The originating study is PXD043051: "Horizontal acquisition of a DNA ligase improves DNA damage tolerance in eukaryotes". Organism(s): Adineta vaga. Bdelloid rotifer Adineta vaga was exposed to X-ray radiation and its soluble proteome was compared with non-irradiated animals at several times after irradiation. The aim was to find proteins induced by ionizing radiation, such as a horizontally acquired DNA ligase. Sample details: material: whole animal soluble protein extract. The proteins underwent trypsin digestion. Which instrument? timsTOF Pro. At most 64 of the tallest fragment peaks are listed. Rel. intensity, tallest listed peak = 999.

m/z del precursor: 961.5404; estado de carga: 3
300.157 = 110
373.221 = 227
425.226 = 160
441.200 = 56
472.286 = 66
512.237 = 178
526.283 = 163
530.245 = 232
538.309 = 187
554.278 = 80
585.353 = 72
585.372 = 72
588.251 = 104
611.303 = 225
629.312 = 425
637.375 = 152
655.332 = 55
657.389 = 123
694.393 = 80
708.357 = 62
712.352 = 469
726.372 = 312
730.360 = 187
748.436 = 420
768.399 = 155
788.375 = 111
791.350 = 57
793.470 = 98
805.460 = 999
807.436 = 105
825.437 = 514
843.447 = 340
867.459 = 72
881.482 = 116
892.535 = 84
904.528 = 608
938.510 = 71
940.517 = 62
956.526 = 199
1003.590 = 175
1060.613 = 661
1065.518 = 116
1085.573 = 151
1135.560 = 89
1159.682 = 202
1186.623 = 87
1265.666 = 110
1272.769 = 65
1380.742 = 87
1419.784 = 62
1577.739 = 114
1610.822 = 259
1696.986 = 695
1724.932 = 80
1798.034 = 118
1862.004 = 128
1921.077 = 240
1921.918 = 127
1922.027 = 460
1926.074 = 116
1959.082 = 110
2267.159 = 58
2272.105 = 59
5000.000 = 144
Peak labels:
373.22 → y3
472.29 → y4
585.37 → y5
748.44 → y6
805.46 → y7
904.53 → y8
1003.59 → y9
1060.61 → y10
1159.68 → y11
1272.77 → y12
1696.99 → y16
1798.03 → y17
530.25 → b5
629.31 → b6
730.36 → b7
843.45 → b8
956.53 → b9
1085.57 → b10
1186.62 → b11
1380.74 → b13
1610.82 → b15
441.20 → b4-H2O
512.24 → b5-H2O
611.30 → b6-H2O
712.35 → b7-H2O
825.44 → b8-H2O
938.51 → b9-H2O
1265.67 → b12-H2O
1862.00 → b18-H2O
300.16 → internal VEA
538.31 → internal PPMVI
637.38 → internal PPMVIV
Sequence: ETVEAVTIIETPPMVIVGVVGYIVTPR 0.99
Modified residues: none | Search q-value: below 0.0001 | Measured neutral mass: 2881.599 Da | Residues the ladder does not order: E1-A5, M14-V15, T25-R27